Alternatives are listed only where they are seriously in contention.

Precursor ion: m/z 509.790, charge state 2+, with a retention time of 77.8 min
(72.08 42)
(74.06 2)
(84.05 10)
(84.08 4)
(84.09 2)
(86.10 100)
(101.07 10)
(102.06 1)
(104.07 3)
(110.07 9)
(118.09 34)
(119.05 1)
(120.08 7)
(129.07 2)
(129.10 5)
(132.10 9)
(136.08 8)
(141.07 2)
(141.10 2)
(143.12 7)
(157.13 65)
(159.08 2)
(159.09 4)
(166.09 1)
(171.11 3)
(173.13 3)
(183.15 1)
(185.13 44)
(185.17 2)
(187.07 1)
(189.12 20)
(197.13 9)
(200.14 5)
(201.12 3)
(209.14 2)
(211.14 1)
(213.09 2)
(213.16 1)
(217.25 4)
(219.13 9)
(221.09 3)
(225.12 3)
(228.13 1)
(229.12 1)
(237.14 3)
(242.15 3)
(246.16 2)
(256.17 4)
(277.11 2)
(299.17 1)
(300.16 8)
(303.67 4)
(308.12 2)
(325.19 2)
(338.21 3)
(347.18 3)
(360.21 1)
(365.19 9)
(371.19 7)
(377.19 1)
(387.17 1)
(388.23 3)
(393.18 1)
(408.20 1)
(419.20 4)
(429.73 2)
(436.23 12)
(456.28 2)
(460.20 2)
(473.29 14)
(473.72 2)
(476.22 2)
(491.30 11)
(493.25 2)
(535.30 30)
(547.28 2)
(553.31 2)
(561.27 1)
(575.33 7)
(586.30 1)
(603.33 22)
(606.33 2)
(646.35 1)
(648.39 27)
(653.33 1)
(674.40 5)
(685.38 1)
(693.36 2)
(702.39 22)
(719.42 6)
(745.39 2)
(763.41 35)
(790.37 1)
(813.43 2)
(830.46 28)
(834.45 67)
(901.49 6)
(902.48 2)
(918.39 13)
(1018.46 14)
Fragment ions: 118.09 y1; 189.12 y2; 553.31 y5; 225.12 b2; 338.21 b3; 603.33 b5; 702.39 b6; 830.46 b7; 901.49 b8; 171.11 y2-H2O; 299.17 y3-H2O; 300.16 y3-NH3; 586.30 b5-NH3; 685.38 b6-NH3; 813.43 b7-NH3; 84.05 a1; 197.13 a2; 575.33 a5; 674.40 a6; 365.19 QHV internal; 436.23 HVQA internal; 493.25 QHVQ internal; 72.08 imm V; 86.10 imm L/I; 101.07 imm Q; 110.07 imm H
Call: [Gln->pyro-Glu]-QLLQHVQAV
Assignment confidence: confident
PTMs: cyclisation to pyroglutamate on the N-terminus
Elemental formula: C46H75N13O13
Calculated mass: 1017.5607 Da
Share of listed intensity explained: 43%
Cleavages seen: 7 of 8
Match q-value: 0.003
Protein's organism: Homo sapiens
Measured neutral mass: 1017.565 Da
Order not shown by the fragments: Q1-L2

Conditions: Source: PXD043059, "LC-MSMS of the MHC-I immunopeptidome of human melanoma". Organism of origin: Homo sapiens. Sample conditions: extract: MHC class I immunoprecipitated peptides. Undigested sample; no protease applied. The experiment used orbitrap as its mass spectrometer.